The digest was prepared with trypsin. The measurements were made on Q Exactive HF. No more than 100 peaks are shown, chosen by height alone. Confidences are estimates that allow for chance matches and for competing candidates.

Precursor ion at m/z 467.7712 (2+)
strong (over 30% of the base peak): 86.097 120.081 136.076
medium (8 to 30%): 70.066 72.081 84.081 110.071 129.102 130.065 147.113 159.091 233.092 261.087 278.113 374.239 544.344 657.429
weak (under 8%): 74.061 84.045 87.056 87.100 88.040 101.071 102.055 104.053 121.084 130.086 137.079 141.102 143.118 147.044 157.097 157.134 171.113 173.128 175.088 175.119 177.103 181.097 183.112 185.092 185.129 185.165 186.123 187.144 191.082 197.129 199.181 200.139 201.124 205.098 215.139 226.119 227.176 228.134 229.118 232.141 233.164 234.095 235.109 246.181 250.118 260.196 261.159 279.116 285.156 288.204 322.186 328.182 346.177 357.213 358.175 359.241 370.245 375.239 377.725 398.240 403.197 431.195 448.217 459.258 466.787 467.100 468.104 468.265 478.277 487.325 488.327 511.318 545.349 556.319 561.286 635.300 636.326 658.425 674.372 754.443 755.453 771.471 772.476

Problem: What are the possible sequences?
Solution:
#1 YNLGLNLK	99%

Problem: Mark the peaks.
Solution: 84.081 -> immonium K-NH3, 86.097 -> immonium L/I, 87.056 -> immonium N, 87.100 -> immonium L/I M+1, 129.102 -> y1-H2O, 130.086 -> y1-NH3, 136.076 -> immonium Y, 137.079 -> immonium Y M+1, 143.118 -> internal LG-CO, 147.113 -> y1, 171.113 -> internal LG, 200.139 -> internal NL-CO, 228.134 -> internal NL, 250.118 -> a2, 260.196 -> y2, 261.087 -> b2-NH3, 278.113 -> b2, 279.116 -> b2 M+1, 285.156 -> internal NLG, 357.213 -> y3-NH3, 374.239 -> y3, 377.725 -> y7-NH3(2+), 398.240 -> internal NLGL, 431.195 -> b4-NH3, 448.217 -> b4, 459.258 -> parent-NH3(2+), 487.325 -> y4, 488.327 -> y4 M+1, 544.344 -> y5, 545.349 -> y5 M+1, 657.429 -> y6, 754.443 -> y7-NH3, 771.471 -> y7, 772.476 -> y7 M+1

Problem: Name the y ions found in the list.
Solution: y1, y2, y3, y4, y5, y6 and y7.

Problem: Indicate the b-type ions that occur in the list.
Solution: b2 and b4.